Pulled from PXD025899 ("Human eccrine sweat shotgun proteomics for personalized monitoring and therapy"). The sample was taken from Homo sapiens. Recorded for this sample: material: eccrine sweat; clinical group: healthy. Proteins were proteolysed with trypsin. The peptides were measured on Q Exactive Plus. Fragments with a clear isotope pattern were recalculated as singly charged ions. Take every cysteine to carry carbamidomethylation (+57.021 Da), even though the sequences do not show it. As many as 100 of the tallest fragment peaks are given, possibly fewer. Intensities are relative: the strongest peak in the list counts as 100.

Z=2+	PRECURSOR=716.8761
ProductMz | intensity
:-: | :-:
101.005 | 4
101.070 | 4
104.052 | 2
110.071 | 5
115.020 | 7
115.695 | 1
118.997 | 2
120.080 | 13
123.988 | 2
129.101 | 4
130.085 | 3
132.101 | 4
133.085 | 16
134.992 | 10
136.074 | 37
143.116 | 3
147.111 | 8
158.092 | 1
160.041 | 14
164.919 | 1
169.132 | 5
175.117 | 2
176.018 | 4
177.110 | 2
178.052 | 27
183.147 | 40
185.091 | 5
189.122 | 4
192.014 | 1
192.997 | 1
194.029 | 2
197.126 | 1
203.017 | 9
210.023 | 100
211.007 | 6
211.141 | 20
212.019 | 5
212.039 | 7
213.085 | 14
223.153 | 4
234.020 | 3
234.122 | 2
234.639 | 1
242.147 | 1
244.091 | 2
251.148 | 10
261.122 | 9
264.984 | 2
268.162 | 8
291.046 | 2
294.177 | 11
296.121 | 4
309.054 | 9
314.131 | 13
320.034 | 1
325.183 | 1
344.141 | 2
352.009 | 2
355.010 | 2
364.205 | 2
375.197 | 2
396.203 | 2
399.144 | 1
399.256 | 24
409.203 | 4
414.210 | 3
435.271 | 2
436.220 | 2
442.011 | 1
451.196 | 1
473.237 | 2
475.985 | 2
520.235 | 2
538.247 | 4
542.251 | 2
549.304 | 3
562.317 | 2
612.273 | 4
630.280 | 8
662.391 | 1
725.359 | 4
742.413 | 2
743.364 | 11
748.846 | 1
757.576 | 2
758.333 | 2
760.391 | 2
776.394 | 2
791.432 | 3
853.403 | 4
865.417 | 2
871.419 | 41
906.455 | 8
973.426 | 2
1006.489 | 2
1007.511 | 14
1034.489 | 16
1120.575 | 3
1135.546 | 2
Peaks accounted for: 101.07 immonium Q, 110.07 immonium H, 132.10 y1, 136.07 immonium Y, 189.12 y2, 223.15 a2, 251.15 b2, 268.16 int(PIG), 396.20 b3-H2O, 399.26 y4, 414.21 b3, 436.22 b7++, 562.32 y5, 612.27 b5-H2O, 630.28 b5, 725.36 b6-H2O, 743.36 b6, 871.42 b7, 1006.49 a8, 1034.49 b8
ID: HLYDTLQYPIGL
Conf.: 99%
Modified residues: none
Chemical formula: C68H101N15O19
Mass error: -1.5 ppm
Bonds covered: 8 of 11
Protein: Sialate O-acetylesterase (SIAE, Q9HAT2)
Location: 202-213
Precursor neutral mass: 1431.738 Da
Peptide ends: one end was not made by the enzyme